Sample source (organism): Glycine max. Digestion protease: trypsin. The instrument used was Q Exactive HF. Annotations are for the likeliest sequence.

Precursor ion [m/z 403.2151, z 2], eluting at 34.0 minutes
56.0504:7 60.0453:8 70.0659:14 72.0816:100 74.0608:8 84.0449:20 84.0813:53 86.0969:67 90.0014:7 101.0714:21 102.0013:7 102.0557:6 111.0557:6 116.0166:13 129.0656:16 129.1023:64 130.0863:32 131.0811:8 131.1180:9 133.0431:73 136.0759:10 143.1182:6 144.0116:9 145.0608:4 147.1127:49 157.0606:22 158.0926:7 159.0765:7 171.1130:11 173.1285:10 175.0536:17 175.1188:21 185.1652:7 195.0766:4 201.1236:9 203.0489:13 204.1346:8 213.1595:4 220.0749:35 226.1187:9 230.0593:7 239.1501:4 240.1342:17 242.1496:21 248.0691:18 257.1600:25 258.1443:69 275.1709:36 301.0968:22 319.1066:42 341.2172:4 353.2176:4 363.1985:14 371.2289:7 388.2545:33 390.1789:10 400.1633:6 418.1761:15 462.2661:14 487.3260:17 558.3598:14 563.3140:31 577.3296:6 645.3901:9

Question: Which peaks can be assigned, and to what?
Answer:
ion	m/z
V immonium	72.0816
a1	133.0431
y2-NH3	258.1443
L/I immonium	86.0969
y1-H2O	129.1023
K-NH3 immonium	84.0813
y1	147.1127
b3	319.1066
y2	275.1709
a2	220.0749
y3	388.2545
y1-NH3	130.0863
y2-H2O	257.1600
b3-H2O	301.0968
Q immonium	101.0714
internal IQ	242.1496
Q-NH3 immonium	84.0449
b2	248.0691
y4	487.3260
b4	418.1761
y5	558.3598
internal AV	171.1130
a4	390.1789
y6	645.3901
internal SA-CO	131.0811
S immonium	60.0453
internal SA	159.0765
y3-NH3	371.2289
internal VI-CO	185.1652
b2-H2O	230.0593
internal AV-CO	143.1182
b4-H2O	400.1633
internal VI	213.1595
internal VIQ	341.2172

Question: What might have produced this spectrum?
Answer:
#1 C[Carbamidomethyl]SAVIQK	high, 99%

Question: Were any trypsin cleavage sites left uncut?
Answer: None.

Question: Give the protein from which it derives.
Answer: Bifunctional inhibitor/plant lipid transfer protein/seed storage helical domain-containing protein (GLYMA_11G251100, I1LN74), residues 39 to 45; it is shared, with other genes numbering 3.

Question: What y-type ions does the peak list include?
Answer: y1, y2, y3, y4, y5 and y6.

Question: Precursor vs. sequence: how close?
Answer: Calc. m/z 403.2155, error -0.9 ppm.